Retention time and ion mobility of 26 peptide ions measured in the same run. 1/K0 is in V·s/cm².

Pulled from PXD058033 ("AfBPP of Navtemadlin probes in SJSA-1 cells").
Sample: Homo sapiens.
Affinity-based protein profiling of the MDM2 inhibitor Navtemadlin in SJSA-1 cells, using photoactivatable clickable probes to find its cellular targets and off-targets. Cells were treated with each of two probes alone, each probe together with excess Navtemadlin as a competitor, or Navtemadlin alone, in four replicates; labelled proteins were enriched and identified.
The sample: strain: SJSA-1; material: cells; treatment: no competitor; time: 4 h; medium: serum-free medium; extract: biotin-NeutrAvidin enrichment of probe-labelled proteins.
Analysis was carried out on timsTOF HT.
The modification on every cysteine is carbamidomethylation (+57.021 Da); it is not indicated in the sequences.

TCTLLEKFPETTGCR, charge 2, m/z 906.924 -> 1/K0 1.166, RT 9.8 min
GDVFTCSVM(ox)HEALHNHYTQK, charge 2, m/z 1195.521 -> 1/K0 1.270, RT 8.1 min
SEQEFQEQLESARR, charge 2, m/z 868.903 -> 1/K0 1.127, RT 7.9 min
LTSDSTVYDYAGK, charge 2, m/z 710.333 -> 1/K0 1.021, RT 7.8 min
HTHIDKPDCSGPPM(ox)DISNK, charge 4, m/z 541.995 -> 1/K0 0.857, RT 4.6 min
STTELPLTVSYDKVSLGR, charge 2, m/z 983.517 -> 1/K0 1.249, RT 14.5 min
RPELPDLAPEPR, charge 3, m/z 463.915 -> 1/K0 0.853, RT 9.7 min
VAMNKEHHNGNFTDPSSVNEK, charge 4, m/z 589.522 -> 1/K0 0.876, RT 4.8 min
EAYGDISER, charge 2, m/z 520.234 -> 1/K0 0.912, RT 5.3 min
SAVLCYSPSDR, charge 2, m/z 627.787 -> 1/K0 0.958, RT 7.8 min
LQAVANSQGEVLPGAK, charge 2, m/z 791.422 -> 1/K0 1.040, RT 8.3 min
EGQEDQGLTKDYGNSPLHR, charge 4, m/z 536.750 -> 1/K0 0.883, RT 7.0 min
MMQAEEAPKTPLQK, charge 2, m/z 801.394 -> 1/K0 1.122, RT 7.2 min
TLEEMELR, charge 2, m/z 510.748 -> 1/K0 0.893, RT 8.7 min
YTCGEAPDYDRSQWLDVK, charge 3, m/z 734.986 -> 1/K0 0.926, RT 11.6 min
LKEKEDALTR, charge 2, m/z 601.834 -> 1/K0 0.937, RT 3.4 min
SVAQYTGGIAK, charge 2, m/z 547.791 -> 1/K0 0.901, RT 7.2 min
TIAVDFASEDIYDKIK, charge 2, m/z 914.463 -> 1/K0 1.237, RT 15.6 min
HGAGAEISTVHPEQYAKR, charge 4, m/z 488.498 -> 1/K0 0.859, RT 5.8 min
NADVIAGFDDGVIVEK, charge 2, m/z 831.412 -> 1/K0 1.113, RT 15.1 min
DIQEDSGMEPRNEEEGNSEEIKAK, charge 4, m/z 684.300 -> 1/K0 0.963, RT 6.3 min
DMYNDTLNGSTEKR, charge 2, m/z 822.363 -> 1/K0 1.110, RT 6.4 min
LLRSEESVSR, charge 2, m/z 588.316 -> 1/K0 0.943, RT 4.2 min
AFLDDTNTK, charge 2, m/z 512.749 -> 1/K0 0.883, RT 7.1 min
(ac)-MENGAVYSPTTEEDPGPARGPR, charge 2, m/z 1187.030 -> 1/K0 1.265, RT 9.5 min
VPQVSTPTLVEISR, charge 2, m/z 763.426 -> 1/K0 1.093, RT 13.7 min